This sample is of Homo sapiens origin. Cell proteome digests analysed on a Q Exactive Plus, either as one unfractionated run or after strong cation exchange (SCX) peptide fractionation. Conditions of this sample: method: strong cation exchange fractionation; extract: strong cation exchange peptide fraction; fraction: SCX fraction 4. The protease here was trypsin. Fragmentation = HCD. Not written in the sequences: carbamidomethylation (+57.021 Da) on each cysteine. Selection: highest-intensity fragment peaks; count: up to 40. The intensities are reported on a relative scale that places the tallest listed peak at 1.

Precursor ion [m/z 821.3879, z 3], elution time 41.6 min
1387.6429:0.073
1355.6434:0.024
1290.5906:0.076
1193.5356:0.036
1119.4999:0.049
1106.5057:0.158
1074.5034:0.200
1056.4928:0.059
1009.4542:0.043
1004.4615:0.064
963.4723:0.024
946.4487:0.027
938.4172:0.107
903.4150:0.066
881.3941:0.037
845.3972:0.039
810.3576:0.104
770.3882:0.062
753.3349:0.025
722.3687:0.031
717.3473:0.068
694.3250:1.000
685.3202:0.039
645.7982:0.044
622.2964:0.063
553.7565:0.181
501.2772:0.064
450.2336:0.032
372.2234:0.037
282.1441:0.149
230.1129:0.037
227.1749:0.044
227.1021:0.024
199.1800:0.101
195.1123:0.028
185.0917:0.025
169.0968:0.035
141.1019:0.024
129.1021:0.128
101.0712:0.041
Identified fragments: {"101.0712": "immonium Q", "141.1019": "internal PA-CO", "169.0968": "internal PA", "185.0917": "internal PS", "195.1123": "internal PP", "230.1129": "internal QT", "282.1441": "internal PPS", "372.2234": "b4", "450.2336": "internal PPSPA", "553.7565": "y12 2+", "622.2964": "y6", "645.7982": "y14 2+", "685.3202": "y15-H2O 2+", "694.3250": "y15 2+", "753.3349": "y7", "810.3576": "y8", "845.3972": "b8", "881.3941": "y9", "938.4172": "y10", "946.4487": "b9", "1009.4542": "y11", "1056.4928": "b10-H2O", "1074.5034": "b10", "1106.5057": "y12", "1193.5356": "y13", "1290.5906": "y14", "1355.6434": "b13", "1387.6429": "y15"}
Sequence: GSKVSEEQTQPPSPAGAGMSTAMGR as its M+1 isotope
Confidence: fairly high, 90%
Mods: none
Molecular formula: C99H165N31O38S2
From protein: Gamma-interferon-inducible protein 16 (IFI16, Q16666)
Residues: 141-165
Protein's organism: Homo sapiens
Measured neutral mass: 2461.142 Da (M+1 peak)